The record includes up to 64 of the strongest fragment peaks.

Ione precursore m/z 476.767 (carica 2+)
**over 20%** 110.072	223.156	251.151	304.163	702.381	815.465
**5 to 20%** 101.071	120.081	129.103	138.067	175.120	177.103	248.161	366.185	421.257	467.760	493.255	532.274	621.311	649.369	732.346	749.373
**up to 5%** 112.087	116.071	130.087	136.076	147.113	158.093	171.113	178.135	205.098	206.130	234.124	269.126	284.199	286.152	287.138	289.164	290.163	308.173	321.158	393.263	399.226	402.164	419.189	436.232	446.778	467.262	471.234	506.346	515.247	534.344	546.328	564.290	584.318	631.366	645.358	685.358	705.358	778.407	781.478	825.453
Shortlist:
  HLGLIDER | 0.99
Modifications: none
Matched intensity: 78%
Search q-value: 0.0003
Observed mass: 951.519 Da
Cleavage: one end was not made by the enzyme
Order not shown by the fragments: none
Fragment ions: 110.072 = immonium H, 112.087 = immonium R-NH3, 158.093 = y1-NH3, 171.113 = LG internal, 175.120 = y1, 223.156 = a2, 251.151 = b2, 284.199 = LGL internal, 286.152 = y2-H2O, 287.138 = y2-NH3, 290.163 = b3-H2O, 304.163 = y2, 308.173 = b3, 393.263 = a4, 399.226 = y7-H2O++, 402.164 = y3-NH3, 419.189 = y3, 421.257 = b4, 467.760 = parent-H2O++, 506.346 = a5, 515.247 = y4-NH3, 532.274 = y4, 534.344 = b5, 645.358 = y5, 649.369 = b6, 685.358 = y6-NH3, 702.381 = y6, 778.407 = b7, 815.465 = y7

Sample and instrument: Organism of origin: Desulfofundulus sp. TPOSR. The sample: strain: TPOSR (DSM 110707); genome: GCF_011393055.1; material: cells; treatment: lactate (20 mM) as electron donor; time: mid-exponential phase. Protein digestion was performed with trypsin. These are HCD spectra acquired on Orbitrap Exploris 480.